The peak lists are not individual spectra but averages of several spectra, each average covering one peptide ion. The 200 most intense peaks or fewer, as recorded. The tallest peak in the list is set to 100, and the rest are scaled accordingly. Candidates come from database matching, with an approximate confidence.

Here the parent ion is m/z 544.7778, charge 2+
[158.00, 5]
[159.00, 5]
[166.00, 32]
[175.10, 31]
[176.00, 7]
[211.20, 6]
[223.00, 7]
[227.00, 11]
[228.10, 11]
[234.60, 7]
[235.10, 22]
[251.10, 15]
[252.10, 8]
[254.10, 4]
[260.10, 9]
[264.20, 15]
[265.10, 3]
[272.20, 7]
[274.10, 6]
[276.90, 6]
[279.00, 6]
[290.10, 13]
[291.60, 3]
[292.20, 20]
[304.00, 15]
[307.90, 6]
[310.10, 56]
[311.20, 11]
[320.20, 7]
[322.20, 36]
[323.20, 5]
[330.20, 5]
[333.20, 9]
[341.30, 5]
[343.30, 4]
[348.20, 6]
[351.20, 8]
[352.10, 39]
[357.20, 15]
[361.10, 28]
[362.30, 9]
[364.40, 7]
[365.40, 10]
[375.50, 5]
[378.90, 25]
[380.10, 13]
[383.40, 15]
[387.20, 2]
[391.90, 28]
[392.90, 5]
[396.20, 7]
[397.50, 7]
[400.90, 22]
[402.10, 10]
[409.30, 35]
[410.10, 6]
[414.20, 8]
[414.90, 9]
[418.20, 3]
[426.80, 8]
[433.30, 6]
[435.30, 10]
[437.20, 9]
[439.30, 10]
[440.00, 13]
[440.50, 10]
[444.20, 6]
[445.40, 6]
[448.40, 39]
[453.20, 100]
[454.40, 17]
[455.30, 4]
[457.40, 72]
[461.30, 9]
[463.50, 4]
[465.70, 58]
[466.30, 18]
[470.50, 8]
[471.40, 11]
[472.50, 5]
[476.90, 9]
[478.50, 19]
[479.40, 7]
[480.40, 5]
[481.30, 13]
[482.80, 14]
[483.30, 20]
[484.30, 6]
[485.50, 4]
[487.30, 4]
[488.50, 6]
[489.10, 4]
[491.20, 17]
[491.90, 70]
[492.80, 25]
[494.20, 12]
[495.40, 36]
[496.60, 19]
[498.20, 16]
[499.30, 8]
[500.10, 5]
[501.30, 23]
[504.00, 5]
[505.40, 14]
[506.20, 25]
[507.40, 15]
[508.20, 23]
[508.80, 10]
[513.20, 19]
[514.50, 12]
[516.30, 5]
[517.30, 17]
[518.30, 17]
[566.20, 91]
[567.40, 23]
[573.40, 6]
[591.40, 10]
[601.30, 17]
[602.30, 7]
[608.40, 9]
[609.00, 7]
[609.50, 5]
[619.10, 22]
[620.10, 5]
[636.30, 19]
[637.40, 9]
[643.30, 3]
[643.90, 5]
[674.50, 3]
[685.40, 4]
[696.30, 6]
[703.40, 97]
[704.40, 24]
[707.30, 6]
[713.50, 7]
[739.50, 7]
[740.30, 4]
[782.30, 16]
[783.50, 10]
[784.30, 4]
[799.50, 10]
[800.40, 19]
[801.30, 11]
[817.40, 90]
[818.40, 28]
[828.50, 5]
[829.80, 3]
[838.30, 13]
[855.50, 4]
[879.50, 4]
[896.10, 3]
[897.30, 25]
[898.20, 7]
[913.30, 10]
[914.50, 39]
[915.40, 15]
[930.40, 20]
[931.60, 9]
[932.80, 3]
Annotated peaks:
175.10  y1
290.10  y2
453.20  y3
566.20  y4
703.40  y5
352.10  y5^2+
817.40  y6
409.30  y6^2+
930.40  y7
465.70  y7^2+
272.20  b3
636.30  b6
799.50  b7
914.50  b8
685.40  y5-H2O
800.40  y6-NH3
254.10  b3-H2O
506.20  b5-NH3
454.40  y3 iso1
637.40  b6 iso1
704.40  y5 iso1
801.30  y6-NH3 iso1
818.40  y6 iso1
915.40  b8 iso1
931.60  y7 iso1
Leading candidate: SALNHLYDR [very high, 99%]
Modified residues: none
Calculated monoisotopic mass: 1087.5411 Da
Explained intensity: 34%
Bonds covered: 7 of 8
Organism: Schizosaccharomyces pombe
Residues the ladder does not order: S1-A2

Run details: The sample comes from Schizosaccharomyces pombe. Peptides were fragmented with CID. Fragment m/z values are accurate only to about 0.5.